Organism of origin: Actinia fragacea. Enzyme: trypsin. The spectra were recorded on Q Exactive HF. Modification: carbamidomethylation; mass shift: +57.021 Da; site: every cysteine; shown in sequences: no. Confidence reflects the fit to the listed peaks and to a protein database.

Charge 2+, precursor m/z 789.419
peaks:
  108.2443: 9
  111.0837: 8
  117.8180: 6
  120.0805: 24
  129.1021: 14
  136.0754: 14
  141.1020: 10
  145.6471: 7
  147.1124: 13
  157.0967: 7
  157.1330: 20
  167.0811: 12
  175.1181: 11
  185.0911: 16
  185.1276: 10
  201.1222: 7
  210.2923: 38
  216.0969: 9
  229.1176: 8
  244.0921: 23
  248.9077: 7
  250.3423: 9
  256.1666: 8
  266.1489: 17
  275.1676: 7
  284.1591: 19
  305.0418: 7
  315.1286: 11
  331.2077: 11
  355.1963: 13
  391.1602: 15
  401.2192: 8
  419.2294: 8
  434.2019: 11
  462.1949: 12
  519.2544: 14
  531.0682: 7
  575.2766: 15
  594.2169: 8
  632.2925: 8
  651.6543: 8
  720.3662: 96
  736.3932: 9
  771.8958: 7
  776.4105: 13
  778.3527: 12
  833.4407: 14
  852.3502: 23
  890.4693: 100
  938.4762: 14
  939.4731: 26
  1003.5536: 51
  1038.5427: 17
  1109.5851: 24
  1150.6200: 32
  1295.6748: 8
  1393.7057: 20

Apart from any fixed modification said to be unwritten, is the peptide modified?
No, there is none to report.

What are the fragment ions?
175.1181,y1
331.2077,y3
720.3662,y6
833.4407,y7
890.4693,y8
1003.5536,y9
1150.6200,y10
1393.7057,y12
185.1276,b2
575.2766,b5
157.1330,a2
129.1021,int(VG-CO)
157.0967,int(VG)
201.1222,int(EV-CO)
216.0969,int(DQ-CO)
229.1176,int(EV)
244.0921,int(DQ)
315.1286,int(ADQ)
391.1602,int(DQF)
462.1949,int(ADQF)
120.0805,imm. F
136.0754,imm. Y

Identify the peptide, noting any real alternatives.
IADQFLGLPYEVGR - 99%